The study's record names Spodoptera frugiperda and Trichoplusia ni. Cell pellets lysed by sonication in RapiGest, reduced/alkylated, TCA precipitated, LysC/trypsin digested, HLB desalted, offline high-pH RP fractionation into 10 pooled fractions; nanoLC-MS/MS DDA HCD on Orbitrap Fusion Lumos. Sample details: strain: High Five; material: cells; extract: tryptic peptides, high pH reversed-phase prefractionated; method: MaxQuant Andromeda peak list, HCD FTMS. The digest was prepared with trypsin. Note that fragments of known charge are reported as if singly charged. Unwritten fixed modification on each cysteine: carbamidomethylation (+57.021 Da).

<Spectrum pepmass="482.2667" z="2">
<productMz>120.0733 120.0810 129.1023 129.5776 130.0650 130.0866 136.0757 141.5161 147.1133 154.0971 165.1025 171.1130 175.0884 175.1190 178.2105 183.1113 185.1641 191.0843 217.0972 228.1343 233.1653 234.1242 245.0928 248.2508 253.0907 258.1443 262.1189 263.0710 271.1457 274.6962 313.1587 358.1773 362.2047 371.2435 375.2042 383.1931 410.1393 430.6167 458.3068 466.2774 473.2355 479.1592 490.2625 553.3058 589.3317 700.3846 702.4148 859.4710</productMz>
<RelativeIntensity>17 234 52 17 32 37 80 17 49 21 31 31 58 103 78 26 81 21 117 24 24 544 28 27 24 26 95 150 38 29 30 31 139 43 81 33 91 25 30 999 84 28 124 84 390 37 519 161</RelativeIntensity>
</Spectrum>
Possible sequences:
* NFLVQSQK, probability 98%
Mods: none | Monoisotopic mass: 962.5185 Da | Precursor mass error: +0.3 ppm | Explained intensity: 49% | Bond coverage: 5 of 7 | Source protein: protein-tyrosine-phosphatase (LOC113497970, A0A7E5VZB1) | Residues: 1152-1159
Matched peaks:
| m/z | ion |
|---|---|
| 147.1133 | y1 |
| 362.2047 | y3 |
| 490.2625 | y4 |
| 589.3317 | y5 |
| 702.4148 | y6 |
| 262.1189 | b2 |
| 375.2042 | b3 |
| 129.1023 | y1-18 |
| 130.0866 | y1-17 |
| 258.1443 | y2-17 |
| 473.2355 | y4-17 |
| 245.0928 | b2-17 |
| 358.1773 | b3-17 |
| 234.1242 | a2 |
| 228.1343 | int. VQ |
| 120.0810 | imm F |